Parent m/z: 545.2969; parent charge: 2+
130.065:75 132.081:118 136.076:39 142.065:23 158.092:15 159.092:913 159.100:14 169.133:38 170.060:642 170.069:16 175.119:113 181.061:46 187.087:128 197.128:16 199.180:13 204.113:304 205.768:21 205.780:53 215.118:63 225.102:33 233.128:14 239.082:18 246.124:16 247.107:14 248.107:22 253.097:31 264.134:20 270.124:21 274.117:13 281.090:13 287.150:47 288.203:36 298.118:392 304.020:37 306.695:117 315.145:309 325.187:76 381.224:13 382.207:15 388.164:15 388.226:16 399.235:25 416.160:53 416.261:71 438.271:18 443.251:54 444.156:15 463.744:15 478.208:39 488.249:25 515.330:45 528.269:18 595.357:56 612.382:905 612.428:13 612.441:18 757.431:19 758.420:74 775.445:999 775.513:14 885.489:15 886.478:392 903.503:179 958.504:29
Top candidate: WQYPVQIR
Certainty: 99%
Modified residues: none
Calculated mass: 1088.5767 Da
Precursor error: +2.3 ppm
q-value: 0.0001
Protein match: NACHT, LRR and PYD domains-containing protein 5 (NLRP5, P59047)
Organism: Homo sapiens
Order taken from the database: none
What each peak is:
* 775.445 = y6
* 159.092 = Imm-W
* 612.382 = y5
* 298.118 = b2-17
* 886.478 = y7-17
* 315.145 = b2
* 903.503 = y7
* 306.695 = y5^2
* 175.119 = y1
* 325.187 = internal PVQ
* 758.420 = y6-17
* 416.261 = y3
* 595.357 = y5-17
* 287.150 = a2
* 515.330 = y4
* 136.076 = Imm-Y
* 478.208 = b3
* 169.133 = internal PV-28
* 288.203 = y2
* 488.249 = internal QYPV
* 399.235 = y3-17
* 438.271 = internal PVQI
* 388.226 = y6^2
* 197.128 = internal PV
* 158.092 = y1-17

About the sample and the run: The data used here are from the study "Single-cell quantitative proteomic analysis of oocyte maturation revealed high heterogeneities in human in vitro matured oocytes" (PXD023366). The origin of the sample is Homo sapiens. Sample details: material: oocyte (single cell); time: germinal vesicle stage; treatment: none (immature). Protein digestion was performed with trypsin. Instrument used: Q Exactive HF. Fragmentation used: HCD.